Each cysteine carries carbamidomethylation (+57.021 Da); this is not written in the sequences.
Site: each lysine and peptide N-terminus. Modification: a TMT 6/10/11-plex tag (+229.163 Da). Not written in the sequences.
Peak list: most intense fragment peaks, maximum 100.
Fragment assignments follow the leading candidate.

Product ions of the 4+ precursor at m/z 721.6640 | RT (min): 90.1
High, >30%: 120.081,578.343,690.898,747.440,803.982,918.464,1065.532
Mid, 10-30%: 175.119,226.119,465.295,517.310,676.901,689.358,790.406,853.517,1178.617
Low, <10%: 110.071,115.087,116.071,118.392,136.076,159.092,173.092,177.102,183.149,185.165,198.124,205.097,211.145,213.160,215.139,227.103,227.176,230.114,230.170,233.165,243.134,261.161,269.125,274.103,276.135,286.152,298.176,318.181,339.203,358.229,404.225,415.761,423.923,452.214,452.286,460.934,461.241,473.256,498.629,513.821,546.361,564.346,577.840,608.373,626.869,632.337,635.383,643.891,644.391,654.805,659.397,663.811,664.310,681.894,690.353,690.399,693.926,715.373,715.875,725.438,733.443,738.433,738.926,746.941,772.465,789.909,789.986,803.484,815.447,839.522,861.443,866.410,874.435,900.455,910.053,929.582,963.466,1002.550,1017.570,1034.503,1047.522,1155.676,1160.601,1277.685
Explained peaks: y1 +R = 175.119, y3 +TQ = 404.225, y4 +L = 517.310, y5 +D = 632.337, y6 +G = 689.358, y7 +T = 790.406, y8 +A = 861.443, y9 +G = 918.464, y10 +F = 1065.532, y11 +I = 1178.617, y12 +V = 1277.685, b1 +Q = 358.229, b2 +D = 473.256, b3++ +K = 415.761, b4 +V = 929.582, b4++ = 465.295, b5++ +P = 513.821, b6 +E = 1155.676, b6++ = 578.343, b7++ +P = 626.869, b8++ +Q = 690.898, b9++ +I = 747.440, b10++ +L = 803.982, b11++ +V = 853.517, b12++ +I = 910.053, y2-NH3 = 286.152, y9-H2O = 900.455, y10-H2O = 1047.522, y11-H2O = 1160.601, b8-H2O++ = 681.894, b9-H2O++ = 738.433, b9-NH3++ = 738.926, int. AT = 173.092, int. FG-CO = 177.102, int. LV-CO = 185.165, int. PQ-CO = 198.124, int. FG = 205.097, int. LV = 213.160, int. LT = 215.139, int. PQ = 226.119, int. PE = 227.103, int. IL = 227.176, int. TQ = 230.114, int. IF-CO = 233.165, int. IF = 261.161, int. TGD = 274.103, int. FGA = 276.135, int. IFG = 318.181, int. PQI = 339.203, int. PEPQ = 452.214, int. PQIL = 452.286, immonium F = 120.081, cleaved tag = 230.170, y6 13C = 690.353
Candidate: QDKVPEPQILVIFGATGDLTQR
Conf.: 99%
Also possible: none close
Calculated mass: 2882.6271 Da | Error: -0.1 ppm | Bond coverage: 20 of 21 | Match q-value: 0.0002 | Protein's organism: Synechococcus elongatus | Neutral mass: 2882.627 Da | Residues whose order the peaks leave open: T20-Q21

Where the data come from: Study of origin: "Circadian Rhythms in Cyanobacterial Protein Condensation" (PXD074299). In terms of species, the sample is from Synechococcus elongatus PCC 7942 = FACHB-805. Conditions of this sample: strain: PCC 7942; time: dawn; extract: soluble supernatant fraction. Proteins were proteolysed with trypsin. The spectra come from Orbitrap Fusion Lumos, and fragmentation was by HCD.